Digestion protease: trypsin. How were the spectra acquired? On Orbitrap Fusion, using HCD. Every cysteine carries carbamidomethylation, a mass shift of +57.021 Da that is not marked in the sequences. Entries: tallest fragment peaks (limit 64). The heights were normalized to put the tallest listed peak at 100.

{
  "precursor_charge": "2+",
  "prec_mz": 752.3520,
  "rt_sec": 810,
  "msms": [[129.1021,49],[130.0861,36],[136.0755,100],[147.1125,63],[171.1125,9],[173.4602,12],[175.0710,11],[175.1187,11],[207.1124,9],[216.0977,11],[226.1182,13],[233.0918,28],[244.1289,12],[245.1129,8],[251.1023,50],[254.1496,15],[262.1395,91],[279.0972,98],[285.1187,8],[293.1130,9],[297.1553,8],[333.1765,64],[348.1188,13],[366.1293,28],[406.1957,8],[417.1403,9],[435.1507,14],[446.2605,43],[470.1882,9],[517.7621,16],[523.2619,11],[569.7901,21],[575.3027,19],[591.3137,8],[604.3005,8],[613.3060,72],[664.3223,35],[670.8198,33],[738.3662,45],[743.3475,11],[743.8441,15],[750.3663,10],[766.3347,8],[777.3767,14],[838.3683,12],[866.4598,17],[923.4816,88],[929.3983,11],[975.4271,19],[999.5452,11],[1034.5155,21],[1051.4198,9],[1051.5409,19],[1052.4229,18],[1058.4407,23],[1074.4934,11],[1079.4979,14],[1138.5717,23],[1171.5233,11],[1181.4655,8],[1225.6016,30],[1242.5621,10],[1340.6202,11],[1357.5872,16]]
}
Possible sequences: {"YDSSQGKYELADK": 0.99}
Mods: none
Monoisotopic mass: 1502.6889 Da
Mass error: +0.4 ppm
Intensity explained: 80%
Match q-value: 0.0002
Precursor neutral mass: 1502.689 Da
Annotated peaks:
129.1021 → y1-H2O
130.0861 → y1-NH3
136.0755 → Imm-Y
147.1125 → y1
175.0710 → internal-SS
216.0977 → internal-SQ
244.1289 → y2-H2O
245.1129 → y2-NH3
251.1023 → a2
262.1395 → y2
279.0972 → b2
293.1130 → internal-YE
333.1765 → y3
348.1188 → b3-H2O
366.1293 → b3
406.1957 → internal-YEL
435.1507 → b4-H2O
446.2605 → y4
517.7621 → y9-NH3++
569.7901 → y10++
575.3027 → y5
604.3005 → y11-H2O++
613.3060 → y11++
670.8198 → y12++
738.3662 → y6
743.3475 → prec-H2O++
743.8441 → prec-NH3++
766.3347 → b7
866.4598 → y7
923.4816 → y8
929.3983 → b8
1034.5155 → y9-NH3
1051.5409 → y9
1058.4407 → b9
1138.5717 → y10
1171.5233 → b10
1225.6016 → y11
1242.5621 → b11
1340.6202 → y12
1357.5872 → b12